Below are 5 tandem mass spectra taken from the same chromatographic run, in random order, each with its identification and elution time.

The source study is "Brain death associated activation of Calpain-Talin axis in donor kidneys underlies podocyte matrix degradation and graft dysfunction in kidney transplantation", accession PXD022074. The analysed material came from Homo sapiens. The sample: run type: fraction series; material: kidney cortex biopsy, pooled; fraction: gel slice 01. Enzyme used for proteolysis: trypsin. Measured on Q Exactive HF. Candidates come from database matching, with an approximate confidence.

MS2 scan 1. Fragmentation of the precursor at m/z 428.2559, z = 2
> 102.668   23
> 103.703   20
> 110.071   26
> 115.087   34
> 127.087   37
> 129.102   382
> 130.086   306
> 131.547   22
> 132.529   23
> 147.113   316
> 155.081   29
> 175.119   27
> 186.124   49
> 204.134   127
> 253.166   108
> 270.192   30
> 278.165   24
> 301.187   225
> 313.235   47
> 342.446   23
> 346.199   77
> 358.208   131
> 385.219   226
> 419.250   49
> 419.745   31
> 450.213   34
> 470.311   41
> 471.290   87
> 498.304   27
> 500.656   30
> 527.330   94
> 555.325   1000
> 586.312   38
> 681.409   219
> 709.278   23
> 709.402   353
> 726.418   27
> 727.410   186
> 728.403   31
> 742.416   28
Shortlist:
1) LRDLGPGK: confident, 99%
Peak labels:
m/z 147.11: y1
m/z 204.13: y2
m/z 301.19: y3
m/z 358.21: y4
m/z 471.29: y5
m/z 586.31: y6
m/z 742.42: y7
m/z 270.19: b2
m/z 385.22: b3
m/z 498.30: b4
m/z 555.33: b5
m/z 278.17: b5++
m/z 709.40: b7
m/z 129.10: y1-H2O
m/z 130.09: y1-NH3
m/z 186.12: y2-H2O
m/z 253.17: b2-NH3
m/z 346.20: b7-H2O++
m/z 470.31: a4
m/z 527.33: a5
m/z 419.25: p-H2O++
m/z 419.75: p-NH3++
m/z 127.09: internal GP-CO
m/z 155.08: internal GP
Eluted at 24.8 min

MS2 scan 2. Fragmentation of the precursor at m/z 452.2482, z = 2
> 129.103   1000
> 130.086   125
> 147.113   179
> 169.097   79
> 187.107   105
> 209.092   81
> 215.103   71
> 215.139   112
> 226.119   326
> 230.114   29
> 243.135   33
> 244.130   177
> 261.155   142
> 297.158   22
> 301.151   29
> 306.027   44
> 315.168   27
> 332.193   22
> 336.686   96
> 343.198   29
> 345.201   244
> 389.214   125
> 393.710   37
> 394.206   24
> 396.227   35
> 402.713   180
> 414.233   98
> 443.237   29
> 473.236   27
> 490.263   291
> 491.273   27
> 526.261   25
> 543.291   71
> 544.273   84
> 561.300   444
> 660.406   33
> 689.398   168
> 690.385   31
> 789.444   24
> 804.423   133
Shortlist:
1) VDKATGANK: confident, 99%
Peak labels:
m/z 147.11: y1
m/z 261.16: y2
m/z 332.19: y3
m/z 389.21: y4
m/z 490.26: y5
m/z 561.30: y6
m/z 689.40: y7
m/z 345.20: y7++
m/z 804.42: y8
m/z 402.71: y8++
m/z 215.10: b2
m/z 343.20: b3
m/z 414.23: b4
m/z 129.10: y1-H2O
m/z 130.09: y1-NH3
m/z 244.13: y2-NH3
m/z 315.17: y3-NH3
m/z 473.24: y5-NH3
m/z 543.29: y6-H2O
m/z 544.27: y6-NH3
m/z 336.69: y7-NH3++
m/z 393.71: y8-H2O++
m/z 394.21: y8-NH3++
m/z 396.23: b4-H2O
m/z 187.11: a2
m/z 443.24: p-H2O++
m/z 230.11: internal ATG
m/z 301.15: internal ATGA
Eluted at 17.3 min

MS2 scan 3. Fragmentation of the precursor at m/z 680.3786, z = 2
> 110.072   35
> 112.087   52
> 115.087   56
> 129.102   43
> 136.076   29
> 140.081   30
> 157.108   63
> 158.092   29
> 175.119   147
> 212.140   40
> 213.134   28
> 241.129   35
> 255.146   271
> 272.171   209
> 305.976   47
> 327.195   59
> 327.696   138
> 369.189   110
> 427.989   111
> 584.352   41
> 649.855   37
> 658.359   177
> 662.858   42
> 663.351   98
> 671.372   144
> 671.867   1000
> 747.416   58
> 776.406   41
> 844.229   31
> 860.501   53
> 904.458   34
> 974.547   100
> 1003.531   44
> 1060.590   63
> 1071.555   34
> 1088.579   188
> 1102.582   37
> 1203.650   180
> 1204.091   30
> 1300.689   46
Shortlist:
1) RTVVQYLNNPR: confident, 99%
Peak labels:
m/z 175.12: y1
m/z 272.17: y2
m/z 776.41: y6
m/z 904.46: y7
m/z 1003.53: y8
m/z 1203.65: y10
m/z 584.35: b5
m/z 747.42: b6
m/z 860.50: b7
m/z 974.55: b8
m/z 1088.58: b9
m/z 157.11: y1-H2O
m/z 158.09: y1-NH3
m/z 255.15: y2-NH3
m/z 369.19: y3-NH3
m/z 241.13: b2-NH3
m/z 1071.56: b9-NH3
m/z 1060.59: a9
m/z 671.37: p-H2O++
m/z 671.87: p-NH3++
m/z 112.09: R-NH3 immonium
m/z 136.08: Y immonium
Eluted at 38.1 min

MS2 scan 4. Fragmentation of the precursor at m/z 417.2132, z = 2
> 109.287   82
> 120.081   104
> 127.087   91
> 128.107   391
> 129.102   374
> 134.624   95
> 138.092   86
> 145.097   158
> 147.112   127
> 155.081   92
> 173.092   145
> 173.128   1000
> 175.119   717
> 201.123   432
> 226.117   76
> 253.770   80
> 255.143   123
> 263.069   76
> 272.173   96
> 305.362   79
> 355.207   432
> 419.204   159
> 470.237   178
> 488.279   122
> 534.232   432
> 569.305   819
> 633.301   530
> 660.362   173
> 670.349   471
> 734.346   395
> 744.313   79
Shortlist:
1) VTVDM[Oxidation]PR: confident, 99%
Peak labels:
m/z 175.12: y1
m/z 272.17: y2
m/z 419.20: y3
m/z 534.23: y4
m/z 633.30: y5
m/z 734.35: y6
m/z 201.12: b2
m/z 255.14: y2-NH3
m/z 355.21: y3-CH4SO
m/z 470.24: y4-CH4SO
m/z 569.31: y5-CH4SO
m/z 670.35: y6-CH4SO
m/z 173.13: a2
m/z 263.07: internal DM[Oxidation]
Eluted at 24.6 min

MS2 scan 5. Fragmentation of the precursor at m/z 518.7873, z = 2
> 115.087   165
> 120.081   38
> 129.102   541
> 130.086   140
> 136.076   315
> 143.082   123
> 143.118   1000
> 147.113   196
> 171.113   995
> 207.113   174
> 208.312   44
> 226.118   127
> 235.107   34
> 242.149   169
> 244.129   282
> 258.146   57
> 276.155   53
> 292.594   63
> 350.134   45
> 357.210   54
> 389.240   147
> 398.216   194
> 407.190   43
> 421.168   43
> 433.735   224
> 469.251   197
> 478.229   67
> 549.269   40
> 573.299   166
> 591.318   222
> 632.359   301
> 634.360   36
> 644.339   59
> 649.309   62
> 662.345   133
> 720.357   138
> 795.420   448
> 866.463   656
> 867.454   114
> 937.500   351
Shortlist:
1) VAAYDKLEK: confident, 99%
Peak labels:
m/z 147.11: y1
m/z 276.16: y2
m/z 389.24: y3
m/z 632.36: y5
m/z 795.42: y6
m/z 398.22: y6++
m/z 866.46: y7
m/z 433.74: y7++
m/z 937.50: y8
m/z 469.25: y8++
m/z 171.11: b2
m/z 242.15: b3
m/z 129.10: y1-H2O
m/z 130.09: y1-NH3
m/z 258.15: y2-H2O
m/z 143.12: a2
m/z 115.09: internal AA-CO
m/z 143.08: internal AA
m/z 207.11: internal AY-CO
m/z 235.11: internal AY
m/z 244.13: internal DK
m/z 350.13: internal AYD
m/z 357.21: internal DKL
m/z 407.19: internal YDK
m/z 421.17: internal AAYD
m/z 478.23: internal AYDK
m/z 136.08: Y immonium
Eluted at 28.0 min